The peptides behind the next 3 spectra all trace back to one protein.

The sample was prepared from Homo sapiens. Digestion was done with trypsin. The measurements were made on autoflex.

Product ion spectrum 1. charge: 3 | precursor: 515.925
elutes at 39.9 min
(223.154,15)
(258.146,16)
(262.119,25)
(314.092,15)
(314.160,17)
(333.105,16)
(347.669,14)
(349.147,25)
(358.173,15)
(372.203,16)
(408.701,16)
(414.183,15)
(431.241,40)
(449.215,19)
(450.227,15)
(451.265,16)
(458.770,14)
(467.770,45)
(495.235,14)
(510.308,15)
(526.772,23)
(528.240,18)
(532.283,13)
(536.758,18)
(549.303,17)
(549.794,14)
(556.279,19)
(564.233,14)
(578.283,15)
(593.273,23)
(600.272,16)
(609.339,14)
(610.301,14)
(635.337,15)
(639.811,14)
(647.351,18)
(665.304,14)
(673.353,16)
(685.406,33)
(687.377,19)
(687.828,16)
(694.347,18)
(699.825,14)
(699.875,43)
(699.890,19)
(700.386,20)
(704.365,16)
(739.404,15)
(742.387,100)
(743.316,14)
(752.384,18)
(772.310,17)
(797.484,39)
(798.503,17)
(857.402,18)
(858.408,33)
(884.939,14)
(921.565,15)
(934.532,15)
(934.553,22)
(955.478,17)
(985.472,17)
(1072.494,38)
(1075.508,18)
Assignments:
y6 742.387
y3 431.241
y9 1072.494
int. PDVH 449.215
y7 857.402
y9-NH3²⁺ 528.240
y9²⁺ 536.758
y8 985.472
y10²⁺ 610.301
Putative peptide: IVNFSQDPDVHFK [99%]

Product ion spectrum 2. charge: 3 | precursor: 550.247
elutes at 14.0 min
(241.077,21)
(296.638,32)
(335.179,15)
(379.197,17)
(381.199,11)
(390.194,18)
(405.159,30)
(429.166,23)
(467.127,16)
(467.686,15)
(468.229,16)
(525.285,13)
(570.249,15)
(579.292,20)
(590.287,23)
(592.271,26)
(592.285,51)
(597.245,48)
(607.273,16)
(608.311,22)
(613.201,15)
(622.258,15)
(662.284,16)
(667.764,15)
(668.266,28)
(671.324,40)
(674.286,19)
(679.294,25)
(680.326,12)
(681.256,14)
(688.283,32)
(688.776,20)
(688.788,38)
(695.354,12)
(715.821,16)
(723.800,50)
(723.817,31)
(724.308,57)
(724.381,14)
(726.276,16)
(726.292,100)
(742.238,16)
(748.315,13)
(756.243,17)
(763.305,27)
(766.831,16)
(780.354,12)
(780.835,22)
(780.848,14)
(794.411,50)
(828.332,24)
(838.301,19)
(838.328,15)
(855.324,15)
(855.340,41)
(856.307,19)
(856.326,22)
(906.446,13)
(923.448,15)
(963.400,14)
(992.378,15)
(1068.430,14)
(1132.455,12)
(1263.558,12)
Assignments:
b6 726.292
b13²⁺+i 724.308
y8 794.411
b13²⁺ 723.800
b5 597.245
b12²⁺+i 688.788
b12²⁺ 688.283
b12-H2O²⁺ 679.294
y6-H2O 608.311
b11-H2O²⁺ 622.258
b8-H2O²⁺ 467.686
b7 855.324
y9 923.448
y5 525.285
y9-NH3 906.446
b14²⁺ 780.354
y7-NH3 680.326
Putative peptide: IHEGC[Carbamidomethyl]EEPATHNALA [99%]

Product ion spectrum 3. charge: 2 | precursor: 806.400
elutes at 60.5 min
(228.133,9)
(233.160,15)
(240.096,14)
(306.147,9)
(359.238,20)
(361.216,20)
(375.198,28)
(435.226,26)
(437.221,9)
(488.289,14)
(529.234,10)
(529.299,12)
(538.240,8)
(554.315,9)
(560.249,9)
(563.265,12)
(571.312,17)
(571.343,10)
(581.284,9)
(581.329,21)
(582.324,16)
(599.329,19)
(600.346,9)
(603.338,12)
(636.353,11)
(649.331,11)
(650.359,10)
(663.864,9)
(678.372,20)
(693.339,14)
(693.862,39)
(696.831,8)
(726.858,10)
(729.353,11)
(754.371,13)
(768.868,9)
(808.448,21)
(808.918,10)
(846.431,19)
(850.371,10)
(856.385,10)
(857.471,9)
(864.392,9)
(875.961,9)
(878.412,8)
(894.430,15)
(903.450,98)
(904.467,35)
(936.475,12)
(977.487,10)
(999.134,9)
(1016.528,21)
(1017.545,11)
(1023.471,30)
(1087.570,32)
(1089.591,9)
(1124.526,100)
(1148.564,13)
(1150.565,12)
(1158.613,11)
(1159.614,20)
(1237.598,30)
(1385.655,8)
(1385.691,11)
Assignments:
y9 1124.526
y8 1023.471
y10 1237.598
b3 375.198
y3 359.238
y7 894.430
b4 488.289
y5 650.359
b2 228.133
Putative peptide: NLFITEEDYQALR [99%]

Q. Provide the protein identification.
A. Clathrin heavy chain 1 (CLTC, Q00610).